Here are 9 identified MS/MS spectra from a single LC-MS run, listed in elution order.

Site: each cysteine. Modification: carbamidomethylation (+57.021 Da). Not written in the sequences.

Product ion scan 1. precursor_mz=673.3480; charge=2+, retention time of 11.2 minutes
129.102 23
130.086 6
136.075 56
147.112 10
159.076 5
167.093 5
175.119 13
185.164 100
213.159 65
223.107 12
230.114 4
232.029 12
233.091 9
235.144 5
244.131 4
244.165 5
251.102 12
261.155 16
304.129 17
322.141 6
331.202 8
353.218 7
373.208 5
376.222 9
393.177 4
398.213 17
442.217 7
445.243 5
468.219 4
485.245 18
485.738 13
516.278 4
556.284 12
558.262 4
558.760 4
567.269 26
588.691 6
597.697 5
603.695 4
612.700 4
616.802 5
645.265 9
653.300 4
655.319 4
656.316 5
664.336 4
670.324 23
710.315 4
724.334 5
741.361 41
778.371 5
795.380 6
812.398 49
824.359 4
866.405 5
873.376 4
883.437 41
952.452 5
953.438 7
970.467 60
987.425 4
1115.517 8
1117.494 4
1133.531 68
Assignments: y1-H2O (129.102); y1-NH3 (130.086); imm. Y (136.075); y1 (147.112); int SA (159.076); a2 (185.164); b2 (213.159); int YS-CO (223.107); int SAA (230.114); int YS-H2O (233.091); y2-NH3 (244.131); int YS (251.102); y2 (261.155); int YSA-H2O (304.129); int YSA (322.141); b3 (376.222); int YSAA (393.177); y3 (398.213); y9++ (442.217); b4-H2O (445.243); y4-NH3 (468.219); y4 (485.245); y10++ (485.738); b5-H2O (516.278); y5 (556.284); y11-H2O++ (558.262); y11-NH3++ (558.760); y11++ (567.269); y12++ (616.802); y6-NH3 (653.300); prec-H2O++ (664.336); y6 (670.324); y7-NH3 (724.334); y7 (741.361); y8 (812.398); y9-NH3 (866.405); y9 (883.437); y10-H2O (952.452); y10-NH3 (953.438); y10 (970.467); y11-H2O (1115.517); y11 (1133.531)
Likeliest peptide: LVYSAAANASHNK
Match confidence: 99%
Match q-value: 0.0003 | Source protein: Large ribosomal subunit protein uL22c (rpl22, P56795)

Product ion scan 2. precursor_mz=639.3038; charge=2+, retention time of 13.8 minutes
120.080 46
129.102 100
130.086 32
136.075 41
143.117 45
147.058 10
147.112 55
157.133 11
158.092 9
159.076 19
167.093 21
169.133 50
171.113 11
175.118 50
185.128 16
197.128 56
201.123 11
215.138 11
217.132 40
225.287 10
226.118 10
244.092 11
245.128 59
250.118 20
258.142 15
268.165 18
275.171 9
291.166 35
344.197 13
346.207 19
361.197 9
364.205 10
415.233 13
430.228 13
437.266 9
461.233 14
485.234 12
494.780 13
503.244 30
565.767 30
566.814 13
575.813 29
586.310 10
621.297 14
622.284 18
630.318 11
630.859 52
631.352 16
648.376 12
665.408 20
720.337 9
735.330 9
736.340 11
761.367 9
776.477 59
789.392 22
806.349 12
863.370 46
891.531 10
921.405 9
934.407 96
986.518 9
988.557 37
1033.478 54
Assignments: imm. F (120.080); y1-H2O (129.102); y1-NH3 (130.086); y1 (147.112); a2 (217.132); b2 (245.128); y2-NH3 (258.142); int PVA (268.165); y2 (275.171); b3 (344.197); y3 (346.207); b4 (415.233); y4 (461.233); y11++ (565.767); y7 (806.349); y8 (863.370); y9 (934.407); y10 (1033.478)
Likeliest peptide: FPVAGSEEDAQK
Match confidence: 99%
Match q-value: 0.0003

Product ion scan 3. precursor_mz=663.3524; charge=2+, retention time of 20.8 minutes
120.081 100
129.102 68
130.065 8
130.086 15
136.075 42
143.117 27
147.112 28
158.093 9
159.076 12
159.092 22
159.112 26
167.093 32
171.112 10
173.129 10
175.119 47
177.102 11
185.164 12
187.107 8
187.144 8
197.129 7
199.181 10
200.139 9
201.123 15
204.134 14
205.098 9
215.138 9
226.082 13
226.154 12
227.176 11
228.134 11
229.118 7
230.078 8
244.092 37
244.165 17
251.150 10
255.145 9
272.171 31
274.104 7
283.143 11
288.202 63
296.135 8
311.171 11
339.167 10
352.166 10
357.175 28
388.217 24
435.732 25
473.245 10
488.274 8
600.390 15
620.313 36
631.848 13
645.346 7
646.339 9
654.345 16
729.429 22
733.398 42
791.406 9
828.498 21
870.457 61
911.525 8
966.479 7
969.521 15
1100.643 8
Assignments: imm. F (120.081); y1-NH3 (158.093); y1 (175.119); b2-H2O (226.082); b2 (244.092); y2-NH3 (255.145); y2 (272.171); b3-H2O (339.167); b3 (357.175); y7++ (435.732); y4 (473.245); y5 (620.313); prec-H2O++ (654.345); y6 (733.398); y7 (870.457); y8 (969.521)
Likeliest peptide: ENLVHLFSNPR
Match confidence: 99%
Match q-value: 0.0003

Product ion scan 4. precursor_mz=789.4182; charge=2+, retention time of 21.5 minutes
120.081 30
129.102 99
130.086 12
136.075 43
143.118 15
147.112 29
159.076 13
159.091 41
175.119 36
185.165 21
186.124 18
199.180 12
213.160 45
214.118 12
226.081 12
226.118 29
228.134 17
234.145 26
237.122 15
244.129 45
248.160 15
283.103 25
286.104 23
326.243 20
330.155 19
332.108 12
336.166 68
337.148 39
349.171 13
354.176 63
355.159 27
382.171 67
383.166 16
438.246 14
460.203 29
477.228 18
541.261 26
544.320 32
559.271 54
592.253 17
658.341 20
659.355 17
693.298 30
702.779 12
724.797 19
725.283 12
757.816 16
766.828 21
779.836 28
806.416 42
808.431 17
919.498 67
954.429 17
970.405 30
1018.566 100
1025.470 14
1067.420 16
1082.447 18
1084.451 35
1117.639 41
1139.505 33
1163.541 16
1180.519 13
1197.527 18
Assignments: imm. Y (136.075); y1 (175.119); a2 (185.165); b2 (213.160); b3 (326.243); y9 (954.429); y10 (1025.470); y11 (1139.505)
Likeliest peptide: LVLINANAYSEGTGR
Match confidence: 90%
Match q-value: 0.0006
Looks chimeric with: SEDKVVIFDLQQR, 2+, precursor 788.92. Ions: b3 (332.108); b4 (460.203); y4 (544.320); b5 (559.271); b6 (658.341); y6 (806.416); y7 (919.498); y8 (1018.566); y9 (1117.639)

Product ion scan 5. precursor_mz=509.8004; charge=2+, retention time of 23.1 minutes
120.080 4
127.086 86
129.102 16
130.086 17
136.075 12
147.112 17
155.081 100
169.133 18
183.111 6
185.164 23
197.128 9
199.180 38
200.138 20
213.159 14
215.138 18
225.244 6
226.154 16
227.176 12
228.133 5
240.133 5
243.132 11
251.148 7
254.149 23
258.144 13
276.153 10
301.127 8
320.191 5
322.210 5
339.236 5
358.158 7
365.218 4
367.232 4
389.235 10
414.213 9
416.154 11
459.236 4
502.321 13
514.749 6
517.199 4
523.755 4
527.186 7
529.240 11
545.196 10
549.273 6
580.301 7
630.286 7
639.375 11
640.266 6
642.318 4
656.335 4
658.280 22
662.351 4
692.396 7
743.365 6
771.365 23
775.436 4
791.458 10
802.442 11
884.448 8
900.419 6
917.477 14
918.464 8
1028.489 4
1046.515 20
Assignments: imm. F (120.080); y1-H2O (129.102); y1-NH3 (130.086); y1 (147.112); a2 (200.138); b2 (228.133); y3 (365.218); y6 (692.396); y7 (791.458)
Likeliest peptide: NLVVVEFAK
Match confidence: 90%
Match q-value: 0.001

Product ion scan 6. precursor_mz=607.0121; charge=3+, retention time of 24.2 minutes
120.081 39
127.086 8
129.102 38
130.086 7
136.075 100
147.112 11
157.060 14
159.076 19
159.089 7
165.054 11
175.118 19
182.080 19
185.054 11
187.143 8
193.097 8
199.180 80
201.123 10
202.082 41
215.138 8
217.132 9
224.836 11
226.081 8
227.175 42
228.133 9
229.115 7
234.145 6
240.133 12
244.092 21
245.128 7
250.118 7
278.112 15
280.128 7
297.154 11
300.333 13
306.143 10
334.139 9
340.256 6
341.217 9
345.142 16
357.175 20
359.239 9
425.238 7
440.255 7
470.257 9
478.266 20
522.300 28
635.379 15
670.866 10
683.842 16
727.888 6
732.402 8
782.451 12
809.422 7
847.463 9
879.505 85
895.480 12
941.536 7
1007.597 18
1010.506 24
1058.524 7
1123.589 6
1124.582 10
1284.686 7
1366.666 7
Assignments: imm. F (120.081); y1-H2O (129.102); y1-NH3 (130.086); y1 (147.112); a2 (199.180); b2 (227.175); y2 (234.145); b3 (340.256); int LIN (341.217); int INE (357.175); int LINE (470.257); y4 (478.266); y12++ (683.842); y8 (895.480); y9 (1010.506); y10 (1123.589); y12 (1366.666)
Likeliest peptide: IILINEIDSTTKPFSK
Match confidence: 99%
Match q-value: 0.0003

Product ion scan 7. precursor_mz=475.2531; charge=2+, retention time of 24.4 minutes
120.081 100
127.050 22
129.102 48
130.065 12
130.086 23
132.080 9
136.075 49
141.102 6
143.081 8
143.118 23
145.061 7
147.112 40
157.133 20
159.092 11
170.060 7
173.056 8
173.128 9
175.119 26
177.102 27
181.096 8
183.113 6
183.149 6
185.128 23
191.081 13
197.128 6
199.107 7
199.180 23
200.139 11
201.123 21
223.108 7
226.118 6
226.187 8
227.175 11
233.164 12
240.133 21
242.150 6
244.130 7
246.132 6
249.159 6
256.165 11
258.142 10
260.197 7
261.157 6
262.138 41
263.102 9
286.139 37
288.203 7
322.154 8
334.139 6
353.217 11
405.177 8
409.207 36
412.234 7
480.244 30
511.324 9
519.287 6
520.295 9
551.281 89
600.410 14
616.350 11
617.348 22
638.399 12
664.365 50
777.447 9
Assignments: imm. F (120.081); y1-H2O (129.102); y1-NH3 (130.086); int AA (143.081); a2 (145.061); y1 (147.112); int LA-CO (157.133); b2 (173.056); int LA (185.128); int LL-CO (199.180); int LL (227.175); y2-H2O (244.130); int LAA (256.165); a3 (258.142); y2 (262.138); int FD (263.102); b3 (286.139); int AFD (334.139); int AAFD (405.177); y3 (409.207); y4 (480.244); y5 (551.281); y6 (664.365); y7 (777.447)
Likeliest peptide: GDLLAAFDK
Match confidence: 99%
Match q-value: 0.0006

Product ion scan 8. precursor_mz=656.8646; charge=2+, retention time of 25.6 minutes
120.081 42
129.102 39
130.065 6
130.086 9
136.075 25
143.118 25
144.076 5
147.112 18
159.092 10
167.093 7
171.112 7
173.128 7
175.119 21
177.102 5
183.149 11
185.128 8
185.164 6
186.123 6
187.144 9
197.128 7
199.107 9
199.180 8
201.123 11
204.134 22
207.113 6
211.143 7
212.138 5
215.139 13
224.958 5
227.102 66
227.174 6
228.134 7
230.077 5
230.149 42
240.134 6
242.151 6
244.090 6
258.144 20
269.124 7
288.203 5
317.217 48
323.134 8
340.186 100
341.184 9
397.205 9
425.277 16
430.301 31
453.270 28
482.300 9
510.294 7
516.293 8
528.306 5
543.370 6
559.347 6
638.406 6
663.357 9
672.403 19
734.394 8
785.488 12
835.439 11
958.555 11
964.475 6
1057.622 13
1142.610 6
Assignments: a2 (143.118); b2 (171.112); y1 (175.119); y2 (288.203); y6 (672.403); y7 (785.488); y10 (1142.610)
Likeliest peptide: GINDQIEAAILR
Match confidence: 90%
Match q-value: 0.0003

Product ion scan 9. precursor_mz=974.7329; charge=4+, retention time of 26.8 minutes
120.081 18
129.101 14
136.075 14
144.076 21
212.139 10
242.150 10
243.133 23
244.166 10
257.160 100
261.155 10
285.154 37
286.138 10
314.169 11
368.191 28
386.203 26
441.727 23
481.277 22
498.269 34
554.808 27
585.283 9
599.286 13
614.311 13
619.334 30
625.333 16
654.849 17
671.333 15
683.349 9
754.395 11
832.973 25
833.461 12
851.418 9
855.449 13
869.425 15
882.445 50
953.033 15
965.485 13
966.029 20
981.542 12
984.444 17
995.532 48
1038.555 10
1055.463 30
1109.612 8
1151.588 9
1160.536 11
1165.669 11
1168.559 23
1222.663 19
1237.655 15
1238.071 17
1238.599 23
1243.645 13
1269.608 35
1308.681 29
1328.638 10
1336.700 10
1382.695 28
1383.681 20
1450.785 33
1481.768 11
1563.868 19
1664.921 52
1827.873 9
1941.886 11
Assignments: imm. F (120.081); y1-H2O (129.101); imm. Y (136.075); int QI (242.150); int LE (243.133); y2 (261.155); int LEA (314.169); b8++ (441.727); b9++ (498.269); b10++ (554.808); b11++ (619.334); y5 (625.333); b12++ (654.849); b6 (683.349); b7 (754.395); y7 (869.425); b8 (882.445); y8 (984.444); b9 (995.532); y9 (1055.463); y10 (1168.559); b11 (1237.655); y22++ (1238.071); y11 (1269.608); b12 (1308.681); y12 (1382.695); y13 (1481.768); y17 (1941.886)
Likeliest peptide: IGHFVEAQILEAIGVDYVDESEVLTLADEDNHINK
Match confidence: 99%
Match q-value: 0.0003

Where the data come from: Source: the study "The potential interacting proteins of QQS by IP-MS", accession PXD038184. Sample species: Arabidopsis thaliana. The study looks for proteins that interact with QQS during Arabidopsis pollen development. Anther proteins from wild type and from plants overexpressing tagged QQS (35S:QQS-Flag or 35S:QQS-GFP) at flower stages 12-15 were immunoprecipitated with anti-Flag or GFP-Trap beads and analysed by mass spectrometry. Conditions of this sample: material: anthers; time: flower stage 12-15; extract: immunoprecipitate. Digestion was done with trypsin. Acquired on LTQ with HCD.